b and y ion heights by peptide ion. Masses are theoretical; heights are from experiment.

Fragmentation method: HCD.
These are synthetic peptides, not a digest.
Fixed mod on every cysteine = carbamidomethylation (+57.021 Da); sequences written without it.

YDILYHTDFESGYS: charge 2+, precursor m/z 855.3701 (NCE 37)
106.050 [125] y1
269.113 [560] y2
279.098 [999] b2
326.135 [25] y3
392.182 [834] b3
505.266 [317] b4
668.329 [103] b5
805.388 [265] b6
906.436 [249] b7
1021.463 [375] b8
1168.531 [159] b9
1297.573 [120] b10
1441.627 [79] b12

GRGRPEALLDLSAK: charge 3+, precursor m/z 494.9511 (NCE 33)
147.113 [176] y1
214.130 [24] b2
218.150 [92] y2
305.182 [49] y3
327.178 [36] b6 2+
362.696 [12] b7 2+
418.266 [105] y4
419.238 [25] b8 2+
427.252 [13] b4
475.780 [57] b9 2+
528.800 [2] y10 2+
533.293 [999] y5
533.294 [999] b10 2+
589.836 [176] b11 2+
633.352 [330] b12 2+
635.362 [20] y12 2+
646.377 [41] y6
653.348 [3] b6
668.870 [121] b13 2+
759.461 [11] y7
830.498 [9] y8
1056.594 [3] y10

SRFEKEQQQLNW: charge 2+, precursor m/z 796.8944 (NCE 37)
205.097 [148] y1
244.140 [236] b2
319.140 [194] y2
389.198 [61] b6 2+
391.209 [87] b3
453.227 [156] b7 2+
517.257 [318] b8 2+
520.251 [999] b4
537.272 [379] y8 2+
581.286 [182] b9 2+
637.828 [82] b10 2+
648.346 [399] b5
694.849 [64] b11 2+
777.389 [452] b6
905.448 [420] b7
1033.506 [350] b8
1073.537 [33] y8
1161.565 [346] b9
1274.649 [121] b10
1388.692 [70] b11

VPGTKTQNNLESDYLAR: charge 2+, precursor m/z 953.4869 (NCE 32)
175.119 [133] y1
355.198 [39] b4
483.293 [78] b5
522.303 [237] y4
724.362 [146] y6
776.392 [57] y13 2+
826.916 [74] y14 2+
853.405 [75] y7
855.426 [189] y15 2+
903.953 [999] y16 2+
966.489 [64] y8
1080.532 [152] y9
1194.575 [228] y10
1322.634 [266] y11
1423.681 [446] y12
1551.776 [62] y13
1709.845 [75] y15

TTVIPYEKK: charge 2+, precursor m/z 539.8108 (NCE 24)
147.113 [25] y1
203.103 [242] b2
275.208 [69] y2
284.160 [354] y4 2+
302.171 [291] b3
332.687 [28] y5 2+
389.229 [17] y6 2+
404.250 [13] y3
415.255 [150] b4
438.763 [129] y7 2+
489.287 [87] y8 2+
567.314 [19] y4
664.366 [999] y5
777.451 [363] y6
804.414 [30] b7
876.519 [475] y7
932.509 [6] b8
977.567 [19] y8

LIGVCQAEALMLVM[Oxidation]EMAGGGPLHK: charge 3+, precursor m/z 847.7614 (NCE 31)
147.113 [169] y1
227.175 [959] b2
284.172 [250] y2
284.197 [866] b3
383.265 [139] b4
494.309 [255] y4
543.296 [38] b5
551.330 [205] y5
572.268 [201] y11 2+
608.352 [280] y6
621.802 [78] y12 2+
665.373 [999] y7
678.344 [81] y13 2+
736.410 [899] y8
742.392 [87] b7
743.864 [90] y14 2+
800.406 [82] y15 2+
835.925 [99] y16 2+
867.451 [661] y9
871.434 [120] b8
900.446 [152] y17 2+
935.965 [196] y18 2+
942.471 [439] b9
996.493 [555] y10
999.994 [115] y19 2+
1055.555 [384] b10
1080.009 [253] y20 2+
1129.544 [37] y21 2+
1143.529 [664] y11
1158.054 [212] y22 2+
1186.596 [256] b11
1242.597 [453] y12
1299.680 [104] b12
1355.681 [331] y13
1398.748 [45] b13
1486.721 [257] y14
1599.806 [126] y15
1670.843 [85] y16
1799.885 [37] y17

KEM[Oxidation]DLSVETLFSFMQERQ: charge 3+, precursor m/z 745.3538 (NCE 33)
147.076 [501] y1
303.178 [216] y2
346.163 [44] y5 2+
360.665 [26] b6 2+
405.180 [24] b3
410.199 [21] b7 2+
419.697 [20] y6 2+
432.220 [304] y3
474.721 [102] b8 2+
520.207 [57] b4
525.245 [256] b9 2+
536.748 [26] y8 2+
560.279 [554] y4
581.787 [24] b10 2+
633.291 [158] b5
691.319 [792] y5
698.837 [37] b12 2+
720.323 [223] b6
801.385 [77] y13 2+
819.392 [309] b7
838.388 [519] y6
925.420 [999] y7
948.434 [282] b8
1049.482 [324] b9
1072.488 [716] y8
1162.566 [197] b10
1185.572 [49] y9
1286.620 [31] y10

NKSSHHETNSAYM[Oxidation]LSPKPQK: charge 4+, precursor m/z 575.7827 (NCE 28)
147.113 [284] y1
243.145 [134] b2
342.706 [338] y6 2+
346.167 [236] b6 2+
372.224 [305] y3
410.688 [501] b7 2+
501.881 [310] b13 3+
539.576 [200] b14 3+
568.586 [173] b15 3+
597.268 [907] b11 2+
597.372 [913] y5
678.800 [999] b12 2+
684.404 [400] y6
686.662 [977] y18 3+
740.877 [324] y13 2+
752.318 [362] b13 2+
797.488 [410] y7
805.398 [446] y14 2+